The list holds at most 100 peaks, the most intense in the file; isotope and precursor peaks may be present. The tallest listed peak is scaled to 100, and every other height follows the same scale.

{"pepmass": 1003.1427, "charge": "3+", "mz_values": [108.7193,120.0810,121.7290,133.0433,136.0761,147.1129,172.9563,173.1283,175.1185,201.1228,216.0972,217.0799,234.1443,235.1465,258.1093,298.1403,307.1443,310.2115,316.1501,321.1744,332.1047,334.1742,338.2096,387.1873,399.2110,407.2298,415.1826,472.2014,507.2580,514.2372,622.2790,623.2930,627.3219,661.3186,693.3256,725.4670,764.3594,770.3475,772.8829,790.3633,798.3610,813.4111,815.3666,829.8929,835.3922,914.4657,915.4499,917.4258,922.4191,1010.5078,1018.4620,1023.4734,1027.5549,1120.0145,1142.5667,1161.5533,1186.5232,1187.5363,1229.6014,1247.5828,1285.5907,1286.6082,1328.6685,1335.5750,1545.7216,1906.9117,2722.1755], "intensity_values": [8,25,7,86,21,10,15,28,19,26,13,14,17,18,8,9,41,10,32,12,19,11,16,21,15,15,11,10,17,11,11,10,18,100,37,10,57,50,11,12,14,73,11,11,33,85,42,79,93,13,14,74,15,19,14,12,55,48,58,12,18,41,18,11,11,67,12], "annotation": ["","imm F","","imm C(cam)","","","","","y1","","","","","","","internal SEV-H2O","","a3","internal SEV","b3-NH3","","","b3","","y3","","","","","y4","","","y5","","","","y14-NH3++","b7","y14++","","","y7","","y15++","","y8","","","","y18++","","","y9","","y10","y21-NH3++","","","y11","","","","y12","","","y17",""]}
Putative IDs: {"[Gln->pyro-Glu]-QLLC[Carbamidomethyl]GNTSMIFTNSEVSDITSVLDSHR": "99%"}
Mods: cyclisation to pyroglutamate on the N-terminus and carbamidomethylation on C4; Calculated mass: 3006.4063 Da; Matched intensity: 40%; Cleavages seen: 16 of 26; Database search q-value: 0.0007; Stretches of unproven order: Q1-L3, C4-T7, S8-M9, F11-T12, S14-E15, S21-V22, S25-H26

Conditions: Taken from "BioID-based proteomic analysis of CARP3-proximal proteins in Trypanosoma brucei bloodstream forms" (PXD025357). Source organism: Trypanosoma brucei. Experimental condition: material: cells; time: bloodstream form. enzyme=trypsin. Note that the instrument was Q Exactive. Processing: isotope clusters collapsed and converted to charge 1; other peaks left as measured.